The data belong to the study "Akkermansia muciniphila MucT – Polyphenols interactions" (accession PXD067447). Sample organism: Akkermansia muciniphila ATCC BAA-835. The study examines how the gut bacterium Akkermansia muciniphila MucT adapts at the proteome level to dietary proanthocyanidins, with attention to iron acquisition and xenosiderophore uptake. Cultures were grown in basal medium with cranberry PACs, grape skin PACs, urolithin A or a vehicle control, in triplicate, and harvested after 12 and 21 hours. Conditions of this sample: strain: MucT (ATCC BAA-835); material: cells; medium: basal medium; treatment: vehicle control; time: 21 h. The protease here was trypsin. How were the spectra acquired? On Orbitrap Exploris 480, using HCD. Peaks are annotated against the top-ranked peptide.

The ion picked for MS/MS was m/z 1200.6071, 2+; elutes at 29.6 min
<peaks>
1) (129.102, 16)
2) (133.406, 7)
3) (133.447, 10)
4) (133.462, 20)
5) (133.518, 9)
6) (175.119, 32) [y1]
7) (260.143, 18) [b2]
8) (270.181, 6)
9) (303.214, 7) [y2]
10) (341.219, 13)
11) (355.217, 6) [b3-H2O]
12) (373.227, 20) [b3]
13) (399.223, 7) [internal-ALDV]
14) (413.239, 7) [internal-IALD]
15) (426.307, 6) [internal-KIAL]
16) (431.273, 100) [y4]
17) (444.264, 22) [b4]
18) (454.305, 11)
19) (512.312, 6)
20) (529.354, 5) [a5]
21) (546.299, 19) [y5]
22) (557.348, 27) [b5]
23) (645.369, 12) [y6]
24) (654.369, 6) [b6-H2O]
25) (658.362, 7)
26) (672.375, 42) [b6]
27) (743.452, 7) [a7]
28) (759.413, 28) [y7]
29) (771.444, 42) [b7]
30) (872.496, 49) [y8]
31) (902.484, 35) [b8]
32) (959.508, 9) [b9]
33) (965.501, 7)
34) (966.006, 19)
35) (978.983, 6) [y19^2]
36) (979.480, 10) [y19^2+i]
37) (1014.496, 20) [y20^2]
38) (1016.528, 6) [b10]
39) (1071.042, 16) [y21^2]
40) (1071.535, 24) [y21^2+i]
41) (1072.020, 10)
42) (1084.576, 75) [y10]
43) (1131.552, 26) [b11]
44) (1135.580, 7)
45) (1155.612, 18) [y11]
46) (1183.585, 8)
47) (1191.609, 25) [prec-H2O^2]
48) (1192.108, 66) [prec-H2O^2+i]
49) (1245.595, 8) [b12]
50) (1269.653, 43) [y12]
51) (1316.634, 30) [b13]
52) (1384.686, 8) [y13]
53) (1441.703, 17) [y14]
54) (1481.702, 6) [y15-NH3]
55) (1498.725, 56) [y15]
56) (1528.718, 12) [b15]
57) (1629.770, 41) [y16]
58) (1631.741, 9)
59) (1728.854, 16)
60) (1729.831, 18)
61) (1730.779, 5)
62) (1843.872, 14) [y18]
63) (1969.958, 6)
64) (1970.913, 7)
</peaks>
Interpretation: MKIALDVMGGDNAPDINVDGAKR (confident)
Mods: none
Calculated mass: 2399.1937 Da
Error: +2.5 ppm
Cleavages seen: 19 of 22
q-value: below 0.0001
Protein match: Phosphate acyltransferase (plsX, B2UMF9)
Organism: Akkermansia muciniphila
Precursor neutral mass: 2399.200 Da